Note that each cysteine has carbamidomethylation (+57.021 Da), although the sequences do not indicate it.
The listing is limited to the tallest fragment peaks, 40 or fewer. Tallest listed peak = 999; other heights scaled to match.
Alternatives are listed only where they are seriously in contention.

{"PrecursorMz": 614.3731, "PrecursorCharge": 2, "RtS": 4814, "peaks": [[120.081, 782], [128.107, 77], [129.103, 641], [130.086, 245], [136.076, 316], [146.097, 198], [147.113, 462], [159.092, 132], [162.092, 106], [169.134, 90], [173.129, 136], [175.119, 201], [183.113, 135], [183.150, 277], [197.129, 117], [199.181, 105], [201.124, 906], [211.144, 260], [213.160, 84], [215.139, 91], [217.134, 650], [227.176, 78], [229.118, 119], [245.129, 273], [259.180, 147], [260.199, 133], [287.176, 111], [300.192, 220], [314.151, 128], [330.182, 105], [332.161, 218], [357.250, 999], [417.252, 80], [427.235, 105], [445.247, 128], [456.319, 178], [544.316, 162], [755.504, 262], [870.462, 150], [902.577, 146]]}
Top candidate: DLPFSIVVPLK
Confidence: near certain, 99%
Other candidates: none
PTMs: none
Theoretical neutral mass: 1226.7275 Da
Precursor error: +3.4 ppm
Matched intensity: 77%
Backbone bonds with an ion: 7 of 10
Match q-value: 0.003
Measured neutral mass: 1226.732 Da
Residues whose order the peaks leave open: D1-L2, S5-V7
Fragment assignments:
- Imm-F, 120.081
- y1-H2O+, 129.103
- y1-NH3+, 130.086
- y1+, 147.113
- internal VP-CO, 169.134
- internal LP-CO, 183.150
- internal VP, 197.129
- a2+, 201.124
- internal LP, 211.144
- internal IV, 213.160
- internal PF-CO, 217.134
- b2+, 229.118
- internal PF, 245.129
- y2+, 260.199
- internal SIV, 300.192
- internal PFS-H2O, 314.151
- internal PFS, 332.161
- y3+, 357.250
- internal LPFS, 445.247
- y4+, 456.319
- internal PFSIV, 544.316
- y7+, 755.504
- y8+, 902.577

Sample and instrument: Protein digestion was performed with trypsin. Instrument and fragmentation method: Q Exactive, HCD.